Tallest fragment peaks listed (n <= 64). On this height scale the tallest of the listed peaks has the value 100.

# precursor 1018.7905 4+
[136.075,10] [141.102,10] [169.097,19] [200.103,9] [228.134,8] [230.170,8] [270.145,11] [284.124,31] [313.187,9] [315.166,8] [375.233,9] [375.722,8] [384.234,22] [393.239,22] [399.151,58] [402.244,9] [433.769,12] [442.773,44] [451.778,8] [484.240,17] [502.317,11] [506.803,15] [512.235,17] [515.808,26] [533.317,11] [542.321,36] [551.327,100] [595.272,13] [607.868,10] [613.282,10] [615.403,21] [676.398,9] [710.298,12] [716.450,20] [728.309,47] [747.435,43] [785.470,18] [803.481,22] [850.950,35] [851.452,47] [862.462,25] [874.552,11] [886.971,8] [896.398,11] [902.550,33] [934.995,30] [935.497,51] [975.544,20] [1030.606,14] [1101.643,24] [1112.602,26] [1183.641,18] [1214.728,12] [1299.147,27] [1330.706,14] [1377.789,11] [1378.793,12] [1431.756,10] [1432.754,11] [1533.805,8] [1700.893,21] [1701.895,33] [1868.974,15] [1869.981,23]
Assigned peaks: 136.075 immonium Y | 141.102 internal-PA-CO | 169.097 internal-PA | 200.103 internal-QA | 228.134 internal-VQ | 230.170 cleaved tag | 270.145 internal-PAT | 284.124 internal-PAD | 313.187 internal-QAI | 315.166 internal-SVQ | 375.233 y3 | 393.239 b6-H2O²⁺ | 399.151 internal-PADD | 402.244 b6²⁺ | 442.773 b7-H2O²⁺ | 451.778 b7²⁺ | 502.317 b3 | 506.803 b8-H2O²⁺ | 512.235 internal-PADDL | 515.808 b8²⁺ | 542.321 b9-H2O²⁺ | 551.327 b9²⁺ | 607.868 b10²⁺ | 613.282 internal-PADDLT | 615.403 b4 | 676.398 y6 | 716.450 b5 | 747.435 y7 | 785.470 b6-H2O | 803.481 b6 | 850.950 y16²⁺ | 851.452 y16²⁺ isotope | 862.462 y8 | 874.552 a7 | 902.550 b7 | 934.995 y18²⁺ | 935.497 y18²⁺ isotope | 975.544 y9 | 1030.606 b8 | 1101.643 b9 | 1112.602 y10 | 1183.641 y11 | 1214.728 b10 | 1330.706 y12 | 1377.789 b11 | 1378.793 b11 isotope | 1431.756 y13 | 1432.754 y13 isotope | 1700.893 y16 | 1701.895 y16 isotope | 1868.974 y18 | 1869.981 y18 isotope
Best hit: K[+229.1629]GSITSVQAIYVPADDLTDPAPATTFAHLDATTVLSR
Certainty: confident, 98%
Error: -0.9 ppm | Share of listed intensity explained: 85% | Cleavages seen: 20 of 36 | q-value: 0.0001 | Observed mass: 4071.133 Da | Order taken from the database: K1-S3, V12-D19, P20-A21, P22-T24, T32-V34, L35-R37

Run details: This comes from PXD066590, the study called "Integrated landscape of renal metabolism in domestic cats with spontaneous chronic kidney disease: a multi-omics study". The sample comes from Felis catus. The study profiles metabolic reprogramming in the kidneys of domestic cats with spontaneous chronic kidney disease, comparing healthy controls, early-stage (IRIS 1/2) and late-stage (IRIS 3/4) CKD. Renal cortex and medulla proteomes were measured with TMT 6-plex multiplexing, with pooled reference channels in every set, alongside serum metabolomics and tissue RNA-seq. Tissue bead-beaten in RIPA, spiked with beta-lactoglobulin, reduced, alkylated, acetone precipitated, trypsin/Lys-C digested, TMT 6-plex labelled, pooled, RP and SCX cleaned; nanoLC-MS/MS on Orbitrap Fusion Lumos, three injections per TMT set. The sample: material: kidney medulla. Digestion of the proteins employed trypsin. Mass spectrometer: Orbitrap Fusion Lumos.